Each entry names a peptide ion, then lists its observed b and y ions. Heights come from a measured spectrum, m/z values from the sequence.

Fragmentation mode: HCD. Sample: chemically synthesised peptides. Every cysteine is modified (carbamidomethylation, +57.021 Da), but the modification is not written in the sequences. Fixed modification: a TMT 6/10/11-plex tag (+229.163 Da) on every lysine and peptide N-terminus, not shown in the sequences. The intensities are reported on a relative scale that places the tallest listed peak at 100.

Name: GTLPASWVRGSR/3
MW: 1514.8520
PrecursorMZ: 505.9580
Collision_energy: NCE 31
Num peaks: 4
501.323 100 b3
669.413 25 b5
671.377 25 b11++
756.445 25 b6

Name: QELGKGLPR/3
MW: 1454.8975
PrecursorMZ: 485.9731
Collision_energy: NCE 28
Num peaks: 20
175.119 33 y1
272.172 19 y2
358.229 22 b1
385.256 4 y3
400.271 3 y5++
428.782 11 y6++
442.277 9 y4
485.324 44 y7++
487.271 41 b2
507.821 17 b5++
536.332 95 b6++
549.845 26 y8++
592.874 100 b7++
600.355 8 b3
641.400 31 b8++
657.377 5 b4
799.535 2 y5
856.557 5 y6
969.641 2 y7
1098.683 4 y8

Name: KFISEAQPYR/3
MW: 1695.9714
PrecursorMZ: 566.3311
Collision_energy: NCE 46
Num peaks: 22
175.119 100 y1
294.218 44 b1++
338.182 6 y2
367.752 44 b2++
424.294 32 b3++
435.235 41 y3
467.810 47 b4++
532.331 96 b5++
563.294 5 y4
567.850 27 b6++
587.428 17 b1
631.879 6 b7++
634.331 39 y5
734.497 7 b2
763.373 7 y6
847.581 5 b3
850.405 21 y7
934.613 5 b4
963.489 9 y8
1063.655 7 b5
1110.558 13 y9
1134.692 3 b6

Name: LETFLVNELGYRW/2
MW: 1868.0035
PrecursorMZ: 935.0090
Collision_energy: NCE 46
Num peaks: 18
205.097 7 y1
343.254 94 b1
361.198 14 y2
472.297 100 b2
573.345 83 b3
581.283 10 y4
694.367 22 y5
720.413 98 b4
823.410 3 y6
833.497 67 b5
932.565 17 b6
937.453 4 y7
1036.521 4 y8
1046.608 7 b7
1149.605 2 y9
1175.651 3 b8
1296.674 2 y10
1397.721 2 y11

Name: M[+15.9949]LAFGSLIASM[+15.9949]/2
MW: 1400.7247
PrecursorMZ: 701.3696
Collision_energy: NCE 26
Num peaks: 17
166.053 53 y1
253.085 100 y2
324.122 60 y3
377.206 2 b1
437.206 12 y4
490.290 4 b2
550.291 2 y5
561.327 12 b3
694.344 1 y7
708.395 10 b4
765.417 6 b5
841.412 1 y8
852.449 31 b6
965.533 85 b7
1078.617 95 b8
1149.654 67 b9
1236.686 17 b10

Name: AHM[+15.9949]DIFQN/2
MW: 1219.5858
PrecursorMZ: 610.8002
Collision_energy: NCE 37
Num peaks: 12
133.061 4 y1
261.119 5 y2
301.207 3 b1
350.668 100 b4++
407.210 22 b5++
408.188 2 y3
438.266 13 b2
480.744 2 b6++
585.302 2 b3
700.329 23 b4
813.413 10 b5
960.481 6 b6

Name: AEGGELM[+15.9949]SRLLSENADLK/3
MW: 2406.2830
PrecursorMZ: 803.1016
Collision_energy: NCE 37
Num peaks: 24
301.207 23 b1
376.276 64 y1
430.250 20 b2
487.271 5 b3
489.360 100 y2
544.293 7 b4
588.798 5 b9++
604.387 16 y3
645.340 14 b10++
673.335 34 b5
675.424 14 y4
694.409 16 y10++
737.925 11 y11++
786.419 30 b6
789.467 18 y5
902.459 5 b15++
918.509 9 y6
933.455 7 b7
959.973 14 b16++
989.527 5 y16++
1005.541 18 y7
1016.515 2 b17++
1118.625 16 y8
1231.710 9 y9

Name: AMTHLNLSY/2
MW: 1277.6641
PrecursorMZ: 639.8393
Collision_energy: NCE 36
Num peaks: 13
182.081 3 y1
269.113 5 y2
301.207 3 b1
335.681 83 b4++
392.223 30 b5++
432.248 10 b2
449.244 100 b6++
505.786 11 b7++
533.295 52 b3
549.302 3 b8++
670.354 54 b4
783.438 8 b5
897.481 4 b6